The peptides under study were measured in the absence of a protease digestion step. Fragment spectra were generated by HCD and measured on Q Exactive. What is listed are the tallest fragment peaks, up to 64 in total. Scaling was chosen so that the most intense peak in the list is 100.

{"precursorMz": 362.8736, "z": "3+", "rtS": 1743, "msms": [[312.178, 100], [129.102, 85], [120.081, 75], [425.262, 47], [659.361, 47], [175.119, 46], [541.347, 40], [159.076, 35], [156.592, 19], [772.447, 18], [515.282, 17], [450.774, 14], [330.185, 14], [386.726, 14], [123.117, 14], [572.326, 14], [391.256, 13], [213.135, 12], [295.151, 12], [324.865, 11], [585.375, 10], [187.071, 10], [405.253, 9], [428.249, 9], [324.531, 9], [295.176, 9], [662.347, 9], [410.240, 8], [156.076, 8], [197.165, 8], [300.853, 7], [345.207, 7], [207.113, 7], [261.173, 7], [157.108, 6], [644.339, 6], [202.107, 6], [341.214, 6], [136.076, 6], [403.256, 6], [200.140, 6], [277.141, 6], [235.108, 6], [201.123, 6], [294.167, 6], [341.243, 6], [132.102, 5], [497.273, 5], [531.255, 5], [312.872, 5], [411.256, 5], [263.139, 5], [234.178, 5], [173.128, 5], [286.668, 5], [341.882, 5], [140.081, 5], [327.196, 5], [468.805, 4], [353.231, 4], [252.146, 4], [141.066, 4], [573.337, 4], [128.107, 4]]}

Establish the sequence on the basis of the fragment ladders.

Precursor m/z = 362.8736, charge = 3+, neutral mass = 1085.599 Da.

With water plus a proton (19.018) as the starting point, the y ladder from the C-terminus reads:
y1 175.119: +156.101 = R
y2 312.178: +137.059 = H
y3 425.262: +113.084 = L/I
y4 572.326: +147.064 = F
y5 659.361: +87.035 = S
y6 772.447: +113.086 = L/I
MH+ - last y ion: 314.16 = tentatively K + W, order unknown

Beginning at a proton (1.007), read the b ions from the N-terminus:
b? 187.071: +186.064 = tentatively W, or A + D, or E + G, order unknown
b? 428.249: +241.178 = tentatively K + L/I, order unknown
b? 515.282: +87.033 = S
b? 662.347: +147.065 = F
From the final b ion to the full peptide (MH+, water subtracted): 406.25 = a gap (residues unknown)

The complement of y 772.447 lies 128.10 from b 187.071: K

Reading, N- to C-terminus: [gap 186.064]KLSFLHR (unresolved stretches are given as masses). L = Leu or Ile.

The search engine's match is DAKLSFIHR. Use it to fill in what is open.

- DA: calculated 186.064, observed 186.064
The whole peptide comes to 1085.598 Da, against 1085.599 measured.

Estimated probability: 99%
Peak labels:
immonium F	120.081
y2++	156.592
y1-H2O	157.108
a2	159.076
int(LS-CO)	173.128
y1	175.119
b2	187.071
int(AK)	200.140
int(LS)	201.123
int(SF-CO)	207.113
y3++	213.135
int(SF)	235.108
y4++	286.668
y2-H2O	294.167
y2-NH3	295.151
y7+++	300.853
y2	312.178
y8+++	324.531
y5++	330.185
y6++	386.726
b4-H2O	410.240
y3	425.262
b4	428.249
y7++	450.774
b5-H2O	497.273
b5	515.282
y4	572.326
b6-H2O	644.339
y5	659.361
b6	662.347
y6	772.447